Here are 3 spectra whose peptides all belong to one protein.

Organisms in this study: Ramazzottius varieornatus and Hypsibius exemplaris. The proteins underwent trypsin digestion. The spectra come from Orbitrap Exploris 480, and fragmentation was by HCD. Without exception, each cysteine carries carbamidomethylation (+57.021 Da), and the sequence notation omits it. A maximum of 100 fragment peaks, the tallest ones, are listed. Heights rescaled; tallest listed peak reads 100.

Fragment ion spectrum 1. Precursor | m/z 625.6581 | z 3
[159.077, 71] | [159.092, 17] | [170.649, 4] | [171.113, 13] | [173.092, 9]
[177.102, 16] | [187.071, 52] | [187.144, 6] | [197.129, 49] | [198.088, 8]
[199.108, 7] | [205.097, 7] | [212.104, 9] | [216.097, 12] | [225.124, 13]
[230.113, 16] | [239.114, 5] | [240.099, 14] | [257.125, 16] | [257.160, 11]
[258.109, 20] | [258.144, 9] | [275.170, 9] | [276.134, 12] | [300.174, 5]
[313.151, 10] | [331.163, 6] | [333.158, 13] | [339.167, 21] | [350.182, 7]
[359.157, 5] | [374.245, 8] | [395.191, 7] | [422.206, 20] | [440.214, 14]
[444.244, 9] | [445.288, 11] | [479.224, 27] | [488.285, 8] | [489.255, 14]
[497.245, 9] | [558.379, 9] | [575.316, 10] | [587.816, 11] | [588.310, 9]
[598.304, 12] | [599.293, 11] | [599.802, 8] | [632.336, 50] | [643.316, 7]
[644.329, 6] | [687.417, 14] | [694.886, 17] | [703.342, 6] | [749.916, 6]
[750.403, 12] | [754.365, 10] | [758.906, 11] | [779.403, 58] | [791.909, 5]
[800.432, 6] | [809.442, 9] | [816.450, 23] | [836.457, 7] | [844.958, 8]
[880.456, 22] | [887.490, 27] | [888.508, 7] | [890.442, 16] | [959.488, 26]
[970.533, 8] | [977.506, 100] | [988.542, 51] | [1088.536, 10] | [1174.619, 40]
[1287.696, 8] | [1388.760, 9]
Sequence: DAATQTLWTAEELAARK
Certainty: high, 99%
Next best: none
What each peak is:
mz,ion
159.08,a2
159.09,immonium W
173.09,int AT
187.07,b2
230.11,a3
240.10,b3-H2O
258.11,b3
331.16,a4
359.16,b4
374.25,y3
444.24,y8^2
445.29,y4
558.38,y5
587.82,y10^2
687.42,y6
694.89,y12^2
749.92,y13-H2O^2
750.40,y13-NH3^2
758.91,y13^2
800.43,y14-H2O^2
809.44,y14^2
816.45,y7
844.96,y15^2
880.46,y16^2
887.49,y8
970.53,y9-H2O
988.54,y9
1174.62,y10
1287.70,y11
1388.76,y12

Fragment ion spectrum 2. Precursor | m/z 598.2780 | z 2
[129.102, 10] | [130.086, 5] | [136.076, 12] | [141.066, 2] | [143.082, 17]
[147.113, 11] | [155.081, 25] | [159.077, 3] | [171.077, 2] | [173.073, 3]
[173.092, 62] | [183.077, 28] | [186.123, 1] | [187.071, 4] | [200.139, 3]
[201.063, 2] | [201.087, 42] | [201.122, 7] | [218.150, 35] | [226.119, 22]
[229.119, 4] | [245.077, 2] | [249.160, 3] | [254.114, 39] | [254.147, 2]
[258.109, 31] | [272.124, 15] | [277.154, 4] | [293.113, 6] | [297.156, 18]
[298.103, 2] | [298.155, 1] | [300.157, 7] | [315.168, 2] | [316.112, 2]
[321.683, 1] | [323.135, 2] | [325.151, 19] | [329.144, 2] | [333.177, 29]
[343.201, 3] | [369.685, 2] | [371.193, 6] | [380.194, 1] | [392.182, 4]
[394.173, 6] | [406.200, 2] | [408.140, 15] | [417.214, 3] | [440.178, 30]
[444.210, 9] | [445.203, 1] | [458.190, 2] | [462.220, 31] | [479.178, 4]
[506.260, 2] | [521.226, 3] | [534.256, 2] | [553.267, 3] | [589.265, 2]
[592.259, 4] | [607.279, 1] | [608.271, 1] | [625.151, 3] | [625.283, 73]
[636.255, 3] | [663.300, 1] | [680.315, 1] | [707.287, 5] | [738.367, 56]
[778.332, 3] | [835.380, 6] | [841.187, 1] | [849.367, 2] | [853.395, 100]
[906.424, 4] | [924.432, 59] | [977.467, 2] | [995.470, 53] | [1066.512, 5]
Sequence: EAAADLYEDAK
Certainty: high, 99%
Next best: none
What each peak is:
mz,ion
129.10,y1-H2O
130.09,y1-NH3
136.08,immonium Y
143.08,int AA
147.11,y1
159.08,int AD-CO
173.09,a2
183.08,b2-H2O
187.07,int AD
200.14,y2-H2O
201.09,b2
201.12,y2-NH3
218.15,y2
229.12,int DL
245.08,int ED
249.16,int LY-CO
254.11,b3-H2O
258.11,int AAD
272.12,b3
277.15,int LY
293.11,int YE
298.10,int EDA-H2O
300.16,int ADL
315.17,y3-H2O
316.11,int EDA
325.15,b4-H2O
329.14,int AAAD
333.18,y3
369.69,y6^2
371.19,int AADL
392.18,int DLY
406.20,int LYE
408.14,int YED
440.18,b5-H2O
444.21,y4-H2O
458.19,b5
462.22,y4
479.18,int YEDA
521.23,int DLYE
553.27,b6-H2O
625.28,y5
738.37,y6
835.38,y7-H2O
853.40,y7
906.42,y8-H2O
924.43,y8
977.47,y9-H2O
995.47,y9
1066.51,y10

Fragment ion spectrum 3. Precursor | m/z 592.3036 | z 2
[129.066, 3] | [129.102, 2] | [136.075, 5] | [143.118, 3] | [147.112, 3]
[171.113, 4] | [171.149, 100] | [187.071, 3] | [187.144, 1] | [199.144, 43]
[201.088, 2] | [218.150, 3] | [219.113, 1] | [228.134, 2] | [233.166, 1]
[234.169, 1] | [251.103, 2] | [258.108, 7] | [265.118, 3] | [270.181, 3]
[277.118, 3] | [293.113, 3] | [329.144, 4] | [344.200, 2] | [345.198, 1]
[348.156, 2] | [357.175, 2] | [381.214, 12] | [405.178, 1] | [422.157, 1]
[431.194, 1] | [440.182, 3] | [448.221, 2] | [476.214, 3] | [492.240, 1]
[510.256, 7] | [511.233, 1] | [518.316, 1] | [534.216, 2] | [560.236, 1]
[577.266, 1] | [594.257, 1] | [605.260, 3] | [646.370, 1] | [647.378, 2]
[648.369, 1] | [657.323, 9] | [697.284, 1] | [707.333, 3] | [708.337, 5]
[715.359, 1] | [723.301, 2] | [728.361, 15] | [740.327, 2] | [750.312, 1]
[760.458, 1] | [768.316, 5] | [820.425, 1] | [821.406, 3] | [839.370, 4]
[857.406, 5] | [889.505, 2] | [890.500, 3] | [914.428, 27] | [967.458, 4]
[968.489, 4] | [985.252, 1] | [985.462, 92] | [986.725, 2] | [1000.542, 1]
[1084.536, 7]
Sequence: VVAGEAFEYAK
Certainty: high, 99%
Next best: none
What each peak is:
mz,ion
129.07,int AG
129.10,y1-H2O
136.08,immonium Y
143.12,int VA-CO
147.11,y1
171.11,int VA
171.15,a2
187.07,int GE
199.14,b2
201.09,int EA
218.15,y2
219.11,int AF
228.13,int VAG
258.11,int AGE
265.12,int EY-CO
270.18,b3
277.12,int FE
293.11,int EY
329.14,int AGEA
348.16,int EAF
357.18,int VAGE
381.21,y3
405.18,int GEAF
440.18,int FEY
492.24,y4-H2O
510.26,y4
657.32,y5
728.36,y6
857.41,y7
914.43,y8
967.46,y9-H2O
985.46,y9
1084.54,y10

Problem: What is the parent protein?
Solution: LEA1 (RvY_18280-1, A0A1D1W554, Ramazzottius varieornatus).

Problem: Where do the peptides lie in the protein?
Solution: EAAADLYEDAK (29-39), VVAGEAFEYAK (40-50), DAATQTLWTAEELAARK (113-129).

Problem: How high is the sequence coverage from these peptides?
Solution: The sequence coverage is 39 of 247 residues, equal to 16%.